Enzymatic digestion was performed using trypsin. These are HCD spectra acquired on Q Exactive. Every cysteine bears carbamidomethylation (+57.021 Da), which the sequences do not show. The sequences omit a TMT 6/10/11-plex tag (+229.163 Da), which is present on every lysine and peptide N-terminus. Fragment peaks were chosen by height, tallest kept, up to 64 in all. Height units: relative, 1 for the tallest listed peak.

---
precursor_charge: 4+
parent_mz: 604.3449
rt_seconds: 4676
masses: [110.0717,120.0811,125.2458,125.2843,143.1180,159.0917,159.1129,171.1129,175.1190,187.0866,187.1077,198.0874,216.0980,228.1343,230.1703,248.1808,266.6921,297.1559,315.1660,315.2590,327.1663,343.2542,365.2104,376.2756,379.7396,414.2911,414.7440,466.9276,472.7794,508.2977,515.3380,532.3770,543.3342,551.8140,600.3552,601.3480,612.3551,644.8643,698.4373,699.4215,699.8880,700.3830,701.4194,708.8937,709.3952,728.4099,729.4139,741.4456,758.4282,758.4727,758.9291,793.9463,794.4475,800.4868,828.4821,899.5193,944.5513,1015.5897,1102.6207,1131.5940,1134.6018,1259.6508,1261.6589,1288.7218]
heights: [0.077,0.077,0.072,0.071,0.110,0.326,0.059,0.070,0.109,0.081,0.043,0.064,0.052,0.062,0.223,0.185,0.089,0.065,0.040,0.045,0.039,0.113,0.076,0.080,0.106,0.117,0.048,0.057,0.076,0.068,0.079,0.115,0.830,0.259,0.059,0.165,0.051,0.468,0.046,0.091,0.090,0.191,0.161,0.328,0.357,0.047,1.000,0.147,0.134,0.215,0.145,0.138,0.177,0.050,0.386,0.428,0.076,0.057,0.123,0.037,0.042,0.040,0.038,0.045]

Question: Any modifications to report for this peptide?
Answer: Modifications to report: none.

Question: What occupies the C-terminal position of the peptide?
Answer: Arginine, symbol R.

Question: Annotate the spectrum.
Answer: internal VA-CO (143.1180); immonium W (159.0917); internal SV-CO (159.1129); internal VA (171.1129); y1 (175.1190); internal SV (187.1077); internal QS-H2O (198.0874); internal QS (216.0980); internal VQ (228.1343); tag ion (230.1703); y2^2 (266.6921); internal VQS-H2O (297.1559); internal VQS (315.1660); a1 (315.2590); b1 (343.2542); y4^2 (379.7396); b2 (414.2911); y5^2 (472.7794); y6^2 (508.2977); a3 (515.3380); y2 (532.3770); b3 (543.3342); y7^2 (551.8140); y8^2 (601.3480); y9^2 (644.8643); y10-H2O^2 (699.8880); y10-NH3^2 (700.3830); a4 (701.4194); y10^2 (708.8937); y10^2+i (709.3952); b4 (729.4139); y4-NH3 (741.4456); y11^2 (758.4282); y4 (758.4727); y11^2+i (758.9291); y12^2 (793.9463); y12^2+i (794.4475); a5 (800.4868); b5 (828.4821); b6 (899.5193); y5 (944.5513); y6 (1015.5897); y7 (1102.6207); y9 (1288.7218)

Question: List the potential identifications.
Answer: LAEWVAVQSVSAWPEKR (confidence 0.99)

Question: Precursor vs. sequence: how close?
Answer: Error -0.8 ppm vs. calculated m/z 604.3454.